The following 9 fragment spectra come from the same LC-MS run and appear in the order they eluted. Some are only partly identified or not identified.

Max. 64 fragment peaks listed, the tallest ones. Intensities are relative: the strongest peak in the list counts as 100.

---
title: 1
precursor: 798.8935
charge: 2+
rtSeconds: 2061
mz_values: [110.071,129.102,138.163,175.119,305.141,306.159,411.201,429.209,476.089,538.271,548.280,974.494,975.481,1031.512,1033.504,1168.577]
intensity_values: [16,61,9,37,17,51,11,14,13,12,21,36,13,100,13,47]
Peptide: DGKQHGPLTDVE[Methyl]MR
Confidence: very low
Marked peaks: 1031.512 y9, 306.159 y2, 1168.577 y10, 175.119 y1, 974.494 y8, 548.280 y4, 110.071 immonium H, 429.209 b4, 411.201 b4-H2O

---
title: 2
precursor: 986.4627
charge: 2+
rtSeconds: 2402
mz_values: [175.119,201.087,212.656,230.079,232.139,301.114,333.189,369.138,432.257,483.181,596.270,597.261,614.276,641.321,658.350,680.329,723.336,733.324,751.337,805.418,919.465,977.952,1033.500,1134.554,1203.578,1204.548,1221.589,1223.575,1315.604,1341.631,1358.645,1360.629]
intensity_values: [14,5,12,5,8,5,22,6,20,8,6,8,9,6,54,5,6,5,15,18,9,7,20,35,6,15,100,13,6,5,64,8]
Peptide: unidentified

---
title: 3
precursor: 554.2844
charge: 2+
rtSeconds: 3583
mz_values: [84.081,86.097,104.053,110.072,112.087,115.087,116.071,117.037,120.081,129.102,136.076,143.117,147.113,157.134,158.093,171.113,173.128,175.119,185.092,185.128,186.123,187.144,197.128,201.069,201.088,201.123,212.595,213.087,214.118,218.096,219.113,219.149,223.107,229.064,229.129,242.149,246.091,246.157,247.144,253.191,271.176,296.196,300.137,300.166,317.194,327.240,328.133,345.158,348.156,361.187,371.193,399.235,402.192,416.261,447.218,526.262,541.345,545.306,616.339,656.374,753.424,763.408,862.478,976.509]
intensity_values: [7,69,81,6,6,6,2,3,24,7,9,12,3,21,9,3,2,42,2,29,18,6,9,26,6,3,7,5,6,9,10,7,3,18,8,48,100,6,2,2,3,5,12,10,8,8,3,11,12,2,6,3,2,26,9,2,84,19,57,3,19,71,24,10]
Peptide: not identified

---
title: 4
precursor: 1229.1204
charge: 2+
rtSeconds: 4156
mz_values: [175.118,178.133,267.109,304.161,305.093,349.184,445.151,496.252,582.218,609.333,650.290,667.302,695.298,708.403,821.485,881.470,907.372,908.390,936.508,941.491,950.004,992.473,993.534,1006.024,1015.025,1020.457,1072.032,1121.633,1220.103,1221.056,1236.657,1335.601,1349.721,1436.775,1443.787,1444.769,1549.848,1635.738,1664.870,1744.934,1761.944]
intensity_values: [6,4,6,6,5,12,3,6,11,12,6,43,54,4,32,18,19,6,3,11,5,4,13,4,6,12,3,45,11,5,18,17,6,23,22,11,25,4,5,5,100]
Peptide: IAEN[Deamidated]EHPDISLDKGDIVIFSSR picked at isotope +1
Confidence: high
Marked peaks: 1761.944 y16, 695.298 b6, 1121.633 y10, 667.302 a6, 821.485 y7, 1549.848 y14, 1436.775 y13, 907.372 b8, 1236.657 y11, 881.470 y16(2+), 1335.601 b12, 993.534 y9, 1020.457 b9, 349.184 y3, 609.333 y5, 1220.103 precursor-NH3(2+), 941.491 y17-NH3(2+), 175.118 y1, 496.252 y4, 1349.721 y12, 267.109 int. EH, 1744.934 y16-NH3, 1664.870 y15, 950.004 y17(2+), 1635.738 b15, 708.403 y6, 1006.024 y18-NH3(2+), 936.508 y8, 1072.032 y19(2+)

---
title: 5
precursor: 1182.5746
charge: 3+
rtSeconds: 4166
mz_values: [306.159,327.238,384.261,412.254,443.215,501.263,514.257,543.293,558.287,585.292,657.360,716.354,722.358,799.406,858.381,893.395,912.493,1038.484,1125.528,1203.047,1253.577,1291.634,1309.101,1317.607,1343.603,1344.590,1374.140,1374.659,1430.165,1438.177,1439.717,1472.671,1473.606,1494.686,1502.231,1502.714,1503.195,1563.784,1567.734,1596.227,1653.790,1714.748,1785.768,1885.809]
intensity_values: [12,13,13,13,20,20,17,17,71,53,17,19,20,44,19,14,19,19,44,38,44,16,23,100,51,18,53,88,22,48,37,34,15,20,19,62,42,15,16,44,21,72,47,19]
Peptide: no confident match

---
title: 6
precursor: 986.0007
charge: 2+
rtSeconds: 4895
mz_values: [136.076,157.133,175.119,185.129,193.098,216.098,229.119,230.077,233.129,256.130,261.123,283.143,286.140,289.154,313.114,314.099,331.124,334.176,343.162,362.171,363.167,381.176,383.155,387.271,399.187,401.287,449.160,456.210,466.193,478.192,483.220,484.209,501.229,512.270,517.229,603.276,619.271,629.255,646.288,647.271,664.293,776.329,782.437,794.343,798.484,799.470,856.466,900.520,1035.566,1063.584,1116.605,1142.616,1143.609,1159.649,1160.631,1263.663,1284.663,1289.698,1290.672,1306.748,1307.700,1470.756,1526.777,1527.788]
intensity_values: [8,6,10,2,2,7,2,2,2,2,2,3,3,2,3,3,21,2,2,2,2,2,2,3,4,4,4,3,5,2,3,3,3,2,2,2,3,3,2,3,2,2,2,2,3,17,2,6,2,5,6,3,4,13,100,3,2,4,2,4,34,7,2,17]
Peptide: TNDLGYFPYTPATQ[Deamidated]LIR
Confidence: high
Error: +4.2 ppm; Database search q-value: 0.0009
Marked peaks: 1160.631 y10, 1307.700 y11, 331.124 b3, 1527.788 y13, 799.470 y7, 175.119 y1, 136.076 immonium Y, 1470.756 y12, 216.098 b2, 900.520 y8, 1063.584 y9, 399.187 int. PATQ[Deamidated], 1289.698 y11-H2O, 401.287 y3, 1143.609 y10-NH3, 314.099 b3-NH3, 647.271 b6-NH3, 286.140 int. DLG, 501.229 b5, 1142.616 y10-H2O, 313.114 b3-H2O, 483.220 b5-H2O, 484.209 b5-NH3, 512.270 int. PATQ[Deamidated]L, 794.343 b7-NH3, 230.077 int. ND, 343.162 int. NDL, 1290.672 y11-NH3, 334.176 int. LGY, 229.119 int. DL, 261.123 int. PY, 664.293 b6, 782.437 y7-NH3, 362.171 int. PYT, 646.288 b6-H2O, 233.129 int. PY-CO

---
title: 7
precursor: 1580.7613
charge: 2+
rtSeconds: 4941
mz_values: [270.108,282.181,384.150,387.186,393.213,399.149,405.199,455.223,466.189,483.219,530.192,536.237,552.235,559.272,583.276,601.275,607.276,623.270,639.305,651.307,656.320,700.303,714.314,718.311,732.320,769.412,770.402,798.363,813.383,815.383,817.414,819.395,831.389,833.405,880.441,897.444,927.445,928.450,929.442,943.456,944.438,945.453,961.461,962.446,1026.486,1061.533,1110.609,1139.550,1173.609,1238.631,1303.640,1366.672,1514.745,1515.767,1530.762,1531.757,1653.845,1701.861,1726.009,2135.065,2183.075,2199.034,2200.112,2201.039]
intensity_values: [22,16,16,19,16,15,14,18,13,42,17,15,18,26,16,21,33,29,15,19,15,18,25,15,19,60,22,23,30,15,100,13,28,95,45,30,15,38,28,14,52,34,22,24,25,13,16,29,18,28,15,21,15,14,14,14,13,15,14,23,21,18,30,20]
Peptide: LAEGTEMVMPGDNVS[Formyl]VTVELVQPIAM[Oxidation]EEK
Confidence: very low
Runners-up: LAEGTEMVMPGDNVS[Formyl]VTVELVQP[Oxidation]IAMEEK (very low)
These differ only in where the modification sits.
Marked peaks (best match): 833.405 y7, 944.438 b9-H2O, 483.219 int. PGDNV, 813.383 b8-H2O, 623.270 y5, 831.389 b8, 559.272 y5-CH4SO, 714.314 b7-H2O, 962.446 b9, 961.461 y8, 270.108 int. PGD, 601.275 b6, 387.186 y3-H2O, 732.320 b7, 552.235 y4, 1173.609 y10, 282.181 int. PIA, 384.150 int. PGDN, 583.276 b6-H2O, 815.383 y7-H2O, 943.456 y8-H2O, 405.199 y3

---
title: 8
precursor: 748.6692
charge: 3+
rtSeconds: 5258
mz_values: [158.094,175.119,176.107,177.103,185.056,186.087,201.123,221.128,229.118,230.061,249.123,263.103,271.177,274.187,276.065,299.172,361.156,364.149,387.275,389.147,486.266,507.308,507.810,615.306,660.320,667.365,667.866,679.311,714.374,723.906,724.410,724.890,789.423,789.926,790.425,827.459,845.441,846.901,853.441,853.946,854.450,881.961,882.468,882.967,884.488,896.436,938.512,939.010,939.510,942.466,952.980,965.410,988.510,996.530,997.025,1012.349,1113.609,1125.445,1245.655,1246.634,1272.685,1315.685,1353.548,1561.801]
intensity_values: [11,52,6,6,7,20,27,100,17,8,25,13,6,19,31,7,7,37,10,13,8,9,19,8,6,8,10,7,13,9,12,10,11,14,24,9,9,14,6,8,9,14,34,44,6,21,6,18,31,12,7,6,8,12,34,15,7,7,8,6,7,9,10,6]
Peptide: C[Carbamidomethyl]DIVEDEELLDLVEM[Oxidation]EVR with a sodium ion in place of a proton (+21.982 Da) (unlocalised)
Confidence: low
Marked peaks: 175.119 y1, 276.065 b2, 274.187 y2, 1012.349 b8, 389.147 b3, 714.374 y6-CH4SO, 158.094 y1-NH3, 1353.548 b11, 827.459 y7-CH4SO, 486.266 y4-CH4SO, 615.306 y5-CH4SO, 1125.445 b9, 679.311 y5, 361.156 a3

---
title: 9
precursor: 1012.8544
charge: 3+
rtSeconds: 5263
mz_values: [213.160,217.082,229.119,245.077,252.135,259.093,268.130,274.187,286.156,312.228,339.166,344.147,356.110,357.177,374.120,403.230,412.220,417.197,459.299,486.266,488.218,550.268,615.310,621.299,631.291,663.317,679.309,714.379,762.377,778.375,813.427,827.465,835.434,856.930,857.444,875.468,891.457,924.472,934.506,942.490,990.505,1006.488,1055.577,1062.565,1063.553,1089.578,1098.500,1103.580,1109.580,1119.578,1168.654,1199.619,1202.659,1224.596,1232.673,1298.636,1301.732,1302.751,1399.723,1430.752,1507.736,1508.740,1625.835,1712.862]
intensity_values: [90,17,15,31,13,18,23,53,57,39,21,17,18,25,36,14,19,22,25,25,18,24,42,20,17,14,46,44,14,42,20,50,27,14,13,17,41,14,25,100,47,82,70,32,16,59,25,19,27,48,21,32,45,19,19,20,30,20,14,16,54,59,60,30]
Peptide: IVVFLNKC[Carbamidomethyl]DIVEDQELLDLVEM[Oxidation]EVR picked at isotope +2
Confidence: moderate
Runners-up: IVVFLNKC[Carbamidomethyl]DIVEDEELLDLVEM[Oxidation]EVR picked at isotope +1 (very low)
Different peptides fit this precursor.
Marked peaks (best match): 942.490 y8-CH4SO, 213.160 b2, 1006.488 y8, 1055.577 y9-CH4SO, 1089.578 b9, 274.187 y2, 827.465 y7-CH4SO, 1119.578 y9, 679.309 y5, 1202.659 b10, 714.379 y6-CH4SO, 778.375 y6, 615.310 y5-CH4SO, 891.457 y7, 312.228 b3, 1301.732 b11, 486.266 y4-CH4SO, 459.299 b4, 550.268 y4, 1168.654 y10-CH4SO, 488.218 int. C[Carbamidomethyl]DIV, 344.147 int. VED, 1063.553 b18-H2O(2+), 403.230 y3

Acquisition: The sample was taken from Hyphomicrobium sp. MC8b. Experimental condition: strain: MC8b; material: cells; medium: mineral minimal medium; time: exponential phase; genome: PRJEB40967. Protease used: trypsin. MS/MS acquired on Q Exactive HF.